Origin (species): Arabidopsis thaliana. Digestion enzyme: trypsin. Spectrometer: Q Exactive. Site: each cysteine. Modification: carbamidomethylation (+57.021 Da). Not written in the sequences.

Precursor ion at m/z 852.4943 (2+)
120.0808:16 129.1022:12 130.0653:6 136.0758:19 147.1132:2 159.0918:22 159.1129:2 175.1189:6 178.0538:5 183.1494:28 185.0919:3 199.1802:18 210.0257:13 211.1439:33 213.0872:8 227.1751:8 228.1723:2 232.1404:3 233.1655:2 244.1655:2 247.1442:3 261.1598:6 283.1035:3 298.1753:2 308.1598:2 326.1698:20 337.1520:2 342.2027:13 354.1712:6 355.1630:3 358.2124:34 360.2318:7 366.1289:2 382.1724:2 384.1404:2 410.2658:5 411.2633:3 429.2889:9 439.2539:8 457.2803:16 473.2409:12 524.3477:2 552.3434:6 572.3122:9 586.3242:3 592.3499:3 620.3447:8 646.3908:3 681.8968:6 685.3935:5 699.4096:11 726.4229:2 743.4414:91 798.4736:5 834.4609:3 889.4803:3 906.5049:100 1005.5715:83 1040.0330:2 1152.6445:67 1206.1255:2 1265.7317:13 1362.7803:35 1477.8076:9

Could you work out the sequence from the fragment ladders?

Precursor neutral mass is 1702.974 Da (m/z 852.4943, charge state 2+).

The y series goes from the C-terminus, and its starting value is water plus a proton (19.018):
y1 175.1189: +156.1011 = R
y2 232.1404: +57.0215 = G
y? 646.3908: +414.2504 = a gap (residues unknown)
y? 743.4414: +97.0506 = P
y? 906.5049: +163.0635 = Y
y? 1005.5715: +99.0666 = V
y? 1152.6445: +147.0730 = F
y? 1265.7317: +113.0872 = L/I
y? 1362.7803: +97.0486 = P
y? 1477.8076: +115.0273 = D
Spacing between the final y ion and MH+: 226.17 = perhaps L/I + L/I

b ions in order from the N-terminus, measured from a proton (1.007):
b2 227.1751: +226.1678 = perhaps L/I + L/I
b3 342.2027: +115.0276 = D
b4 439.2539: +97.0512 = P
b5 552.3434: +113.0895 = L/I
b6 699.4096: +147.0662 = F
b7 798.4736: +99.0640 = V

So far the sequence reads [gap 226.1678]DPLFVYP[gap 414.2504]GR, with masses in place of the unread parts. I and L are not distinguished.

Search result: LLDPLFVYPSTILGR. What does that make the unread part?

The gap of 226.1678 is LL, calculated 226.168.
The gap of 414.2504 is STIL, calculated 414.248.
Whole peptide: calculated 1702.966 Da, measured 1702.974.

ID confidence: high
What each peak is: 120.0808 [imm. F]; 136.0758 [imm. Y]; 175.1189 [y1]; 183.1494 [PL-28 internal]; 185.0919 [PS internal]; 199.1802 [a2]; 211.1439 [PL internal]; 213.0872 [DP internal]; 227.1751 [b2]; 232.1404 [y2]; 233.1655 [LF-28 internal]; 247.1442 [FV internal]; 261.1598 [LF internal]; 326.1698 [LDP internal]; 342.2027 [b3]; 358.2124 [PLF internal]; 411.2633 [a4]; 439.2539 [b4]; 457.2803 [PLFV internal]; 473.2409 [DPLF internal]; 524.3477 [a5]; 552.3434 [b5]; 620.3447 [PLFVY internal]; 646.3908 [y6]; 681.8968 [y12(2+)]; 699.4096 [b6]; 726.4229 [y7-17]; 743.4414 [y7]; 798.4736 [b7]; 889.4803 [y8-17]; 906.5049 [y8]; 1005.5715 [y9]; 1152.6445 [y10]; 1265.7317 [y11]; 1362.7803 [y12]; 1477.8076 [y13]